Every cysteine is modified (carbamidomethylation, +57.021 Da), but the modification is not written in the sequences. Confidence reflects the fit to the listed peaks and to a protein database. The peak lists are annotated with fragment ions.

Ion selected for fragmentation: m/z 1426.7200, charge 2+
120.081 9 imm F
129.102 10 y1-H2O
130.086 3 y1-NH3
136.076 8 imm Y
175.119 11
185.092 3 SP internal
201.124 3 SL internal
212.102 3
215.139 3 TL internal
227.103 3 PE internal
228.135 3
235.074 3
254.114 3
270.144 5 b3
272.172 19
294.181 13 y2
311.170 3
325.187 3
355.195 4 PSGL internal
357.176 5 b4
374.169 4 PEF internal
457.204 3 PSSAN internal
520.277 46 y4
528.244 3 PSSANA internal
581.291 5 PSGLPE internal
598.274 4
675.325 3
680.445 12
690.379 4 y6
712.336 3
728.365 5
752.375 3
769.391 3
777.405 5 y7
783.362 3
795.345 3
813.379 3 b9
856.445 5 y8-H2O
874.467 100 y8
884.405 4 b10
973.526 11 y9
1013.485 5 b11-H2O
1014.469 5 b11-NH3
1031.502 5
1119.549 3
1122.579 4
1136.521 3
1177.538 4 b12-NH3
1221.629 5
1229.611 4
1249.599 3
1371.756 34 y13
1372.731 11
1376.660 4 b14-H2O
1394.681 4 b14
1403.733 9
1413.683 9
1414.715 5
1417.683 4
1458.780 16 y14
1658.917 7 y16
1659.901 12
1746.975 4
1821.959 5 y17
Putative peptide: TPASPSSANAFYSLSPSTLVPSGLPEFK
Reliability: near certain
Mods: none
Error: -0.9 ppm
Explained intensity: 67%
Taxon: Homo sapiens
Stretches of unproven order: T1-A3, P5-N9, S13-L14, P16-L19, G23-L24, P25-E26, F27-K28

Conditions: Sample organism: Homo sapiens. Experimental condition: run type: fraction series; strain: HEK293; material: cells; dose: 250 µg peptide; fraction: 04. Enzymatic digestion was performed using trypsin. Fragmented using HCD.